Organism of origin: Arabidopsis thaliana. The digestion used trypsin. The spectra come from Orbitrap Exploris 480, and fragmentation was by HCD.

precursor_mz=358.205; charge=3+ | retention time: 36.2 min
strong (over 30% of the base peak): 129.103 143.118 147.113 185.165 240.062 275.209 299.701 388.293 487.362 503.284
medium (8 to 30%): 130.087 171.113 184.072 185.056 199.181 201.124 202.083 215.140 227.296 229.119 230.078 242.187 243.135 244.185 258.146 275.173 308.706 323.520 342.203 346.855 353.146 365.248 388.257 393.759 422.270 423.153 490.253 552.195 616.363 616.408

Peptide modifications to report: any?
No, there is none to report.

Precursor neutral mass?
That works out to 1071.593 Da: (m/z − 1.00728) × 3.

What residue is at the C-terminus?
Lysine (K).

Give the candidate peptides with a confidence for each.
{"NDGGLEVIKK": 0.99}

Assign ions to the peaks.
y(1): 147.113
y(2): 275.209
y(3): 388.293
y(4): 487.362
y(4)^2: 244.185
y(5): 616.408
y(5)^2: 308.706
y(6)^2: 365.248
y(7)^2: 393.759
y(8)^2: 422.270
b(2): 230.078
y(1)-H2O: 129.103
y(1)-NH3: 130.087
y(5)-H2O^2: 299.701
a(2): 202.083
LEV internal: 342.203

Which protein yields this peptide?
Glutamine synthetase cytosolic isozyme 1-3 (GLN1-3, Q9LVI8), residues 259 to 268.

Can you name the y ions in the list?
y1, y2, y3, y4, y5, y6, y7 and y8.

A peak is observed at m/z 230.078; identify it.
The signal at m/z 230.078 corresponds to b(2), namely the first 2 residues (ND), charge 1+.

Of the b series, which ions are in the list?
b2.